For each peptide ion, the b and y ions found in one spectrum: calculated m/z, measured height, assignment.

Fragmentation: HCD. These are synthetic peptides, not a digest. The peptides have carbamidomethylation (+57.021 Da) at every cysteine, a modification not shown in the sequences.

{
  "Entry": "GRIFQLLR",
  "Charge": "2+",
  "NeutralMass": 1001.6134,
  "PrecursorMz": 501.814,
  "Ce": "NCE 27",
  "mz": [175.119, 214.130, 288.203, 327.214, 358.216, 395.253, 401.287, 414.758, 529.346, 602.341, 676.414, 715.425, 789.498, 828.509],
  "rel_int": [100, 22, 11, 5, 6, 7, 9, 6, 18, 16, 37, 44, 46, 71],
  "annotation": ["y_1", "b_2", "y_2", "b_3", "b_6²⁺", "y_6²⁺", "y_3", "b_7²⁺", "y_4", "b_5", "y_5", "b_6", "y_6", "b_7"]
}

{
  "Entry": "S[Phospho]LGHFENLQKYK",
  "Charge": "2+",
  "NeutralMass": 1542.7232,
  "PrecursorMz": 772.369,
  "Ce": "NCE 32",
  "mz": [147.113, 310.176, 438.271, 475.170, 566.330, 603.817, 632.328, 679.414, 688.870, 751.281, 793.457, 865.324, 922.499, 978.408, 1069.568, 1106.467, 1206.627, 1263.648],
  "rel_int": [23, 80, 36, 9, 15, 100, 47, 9, 17, 5, 16, 8, 43, 6, 64, 11, 14, 5],
  "annotation": ["y_1", "y_2", "y_3", "b_4", "y_4", "y_9²⁺", "y_10²⁺", "y_5", "y_11²⁺", "b_6", "y_6", "b_7", "y_7", "b_8", "y_8", "b_9", "y_9", "y_10"]
}

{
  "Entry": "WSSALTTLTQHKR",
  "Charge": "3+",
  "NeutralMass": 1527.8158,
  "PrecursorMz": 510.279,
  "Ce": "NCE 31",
  "mz": [175.119, 220.640, 274.119, 303.214, 335.193, 391.735, 440.273, 442.259, 492.783, 549.325, 568.331, 584.844, 628.359, 669.379, 671.875, 677.859, 782.463, 883.511, 984.559, 1097.643],
  "rel_int": [35, 2, 20, 11, 10, 9, 18, 22, 62, 41, 20, 44, 85, 54, 100, 2, 23, 32, 33, 5],
  "annotation": ["y_1", "y_3²⁺", "b_2", "y_2", "y_5²⁺", "y_6²⁺", "y_3", "y_7²⁺", "y_8²⁺", "y_9²⁺", "y_4", "y_10²⁺", "y_11²⁺", "y_5", "y_12²⁺", "b_12²⁺", "y_6", "y_7", "y_8", "y_9"]
}

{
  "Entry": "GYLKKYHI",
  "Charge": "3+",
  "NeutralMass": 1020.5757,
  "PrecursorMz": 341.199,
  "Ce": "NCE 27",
  "mz": [132.102, 221.092, 269.161, 344.711, 401.253, 432.224, 445.748, 482.784, 560.319, 688.414],
  "rel_int": [26, 15, 41, 50, 100, 26, 15, 13, 67, 63],
  "annotation": ["y_1", "b_2", "y_2", "y_5²⁺", "y_6²⁺", "y_3", "b_7²⁺", "y_7²⁺", "y_4", "y_5"]
}

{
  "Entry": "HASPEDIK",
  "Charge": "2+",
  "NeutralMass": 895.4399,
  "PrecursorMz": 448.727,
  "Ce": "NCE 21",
  "mz": [147.113, 209.103, 260.197, 296.135, 375.224, 601.319, 637.258, 688.351, 750.342, 759.388],
  "rel_int": [25, 40, 100, 15, 7, 5, 90, 32, 17, 22],
  "annotation": ["y_1", "b_2", "y_2", "b_3", "y_3", "y_5", "b_6", "y_6", "b_7", "y_7"]
}